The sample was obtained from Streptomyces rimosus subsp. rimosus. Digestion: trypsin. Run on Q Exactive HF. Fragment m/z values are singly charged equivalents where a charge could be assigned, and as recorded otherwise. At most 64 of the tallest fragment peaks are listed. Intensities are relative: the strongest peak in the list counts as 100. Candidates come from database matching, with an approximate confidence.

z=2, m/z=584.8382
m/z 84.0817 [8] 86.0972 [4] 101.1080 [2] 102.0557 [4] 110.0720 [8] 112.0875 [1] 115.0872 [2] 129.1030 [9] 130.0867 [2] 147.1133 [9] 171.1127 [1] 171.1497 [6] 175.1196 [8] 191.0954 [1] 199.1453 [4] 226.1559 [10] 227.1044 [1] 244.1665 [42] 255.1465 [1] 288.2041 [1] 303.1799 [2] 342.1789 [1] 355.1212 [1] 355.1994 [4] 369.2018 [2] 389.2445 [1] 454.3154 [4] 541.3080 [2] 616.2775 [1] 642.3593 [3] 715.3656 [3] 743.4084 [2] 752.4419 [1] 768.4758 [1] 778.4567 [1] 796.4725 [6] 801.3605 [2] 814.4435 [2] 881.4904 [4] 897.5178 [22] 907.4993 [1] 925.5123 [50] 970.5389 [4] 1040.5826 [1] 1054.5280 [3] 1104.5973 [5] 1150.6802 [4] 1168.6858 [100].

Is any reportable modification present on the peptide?
No.

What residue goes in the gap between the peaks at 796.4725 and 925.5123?
Gap of 129.0398 observed, consistent with residue mass 129.0426 for glutamate (E).

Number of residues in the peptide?
11 residues in total.

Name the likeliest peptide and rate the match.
{"VVVRPSGTEPK": "very high, 99%"}

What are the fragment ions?
84.0817 -> imm. K-17 | 101.1080 -> imm. K | 102.0557 -> imm. E | 112.0875 -> imm. R-17 | 129.1030 -> y1-18 | 130.0867 -> y1-17 | 147.1133 -> y1 | 171.1497 -> a2 | 199.1453 -> b2 | 226.1559 -> y2-18 | 244.1665 -> y2 | 355.1994 -> y3-18 | 454.3154 -> b4 | 715.3656 -> y7 | 768.4758 -> a8 | 778.4567 -> b8-18 | 796.4725 -> b8 | 897.5178 -> a9 | 907.4993 -> b9-18 | 925.5123 -> b9 | 970.5389 -> y9

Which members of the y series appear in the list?
y1, y2, y7 and y9.

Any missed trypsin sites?
There are none.

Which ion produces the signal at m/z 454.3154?
For m/z 454.3154, the assignment is b4: the first 4 residues (VVVR), charge 1+.